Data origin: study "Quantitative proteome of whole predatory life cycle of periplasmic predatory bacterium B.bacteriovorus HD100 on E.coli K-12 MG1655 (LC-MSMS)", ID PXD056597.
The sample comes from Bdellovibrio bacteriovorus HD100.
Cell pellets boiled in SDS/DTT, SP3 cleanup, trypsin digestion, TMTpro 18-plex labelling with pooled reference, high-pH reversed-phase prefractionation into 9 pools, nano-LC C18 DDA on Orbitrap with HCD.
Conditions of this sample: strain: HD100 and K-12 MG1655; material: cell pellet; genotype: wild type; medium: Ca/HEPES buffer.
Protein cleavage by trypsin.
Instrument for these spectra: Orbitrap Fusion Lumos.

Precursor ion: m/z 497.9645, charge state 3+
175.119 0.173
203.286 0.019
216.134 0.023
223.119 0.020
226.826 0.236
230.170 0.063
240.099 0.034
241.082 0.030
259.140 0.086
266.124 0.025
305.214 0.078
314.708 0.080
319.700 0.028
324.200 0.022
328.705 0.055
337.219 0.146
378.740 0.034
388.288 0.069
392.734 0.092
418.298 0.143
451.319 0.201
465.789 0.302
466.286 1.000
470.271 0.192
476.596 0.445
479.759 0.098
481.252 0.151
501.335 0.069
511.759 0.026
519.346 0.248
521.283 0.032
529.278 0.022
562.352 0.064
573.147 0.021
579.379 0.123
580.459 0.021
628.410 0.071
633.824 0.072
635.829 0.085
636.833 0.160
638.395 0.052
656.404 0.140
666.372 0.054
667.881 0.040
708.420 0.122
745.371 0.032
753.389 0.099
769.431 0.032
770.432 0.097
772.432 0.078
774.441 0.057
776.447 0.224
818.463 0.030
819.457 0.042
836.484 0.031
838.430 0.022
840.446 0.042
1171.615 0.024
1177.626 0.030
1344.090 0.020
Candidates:
1. [+304.2071]-LTHQEQK[+304.2071], 0.99
Modified residues: a TMTpro tag on the N-terminus and a TMTpro tag on K7 | Formula: C53[13C]14H112N14[15N]4O19 | Mass error: +1.0 ppm | Intensity explained: 27% | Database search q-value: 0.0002 | Protein's organism: Bdellovibrio bacteriovorus | Observed mass: 1490.872 Da
Fragment assignments: 305.214 = tag ion, 319.700 = b(3)-H2O^2, 328.705 = b(3)^2, 392.734 = b(4)^2, 418.298 = b(1), 451.319 = y(1), 501.335 = b(2)-H2O, 519.346 = b(2), 521.283 = b(6)^2, 529.278 = y(6)-NH3^2, 562.352 = y(2)-NH3, 579.379 = y(2), 628.410 = a(3), 638.395 = b(3)-H2O, 656.404 = b(3), 708.420 = y(3), 818.463 = y(4)-H2O, 819.457 = y(4)-NH3, 836.484 = y(4)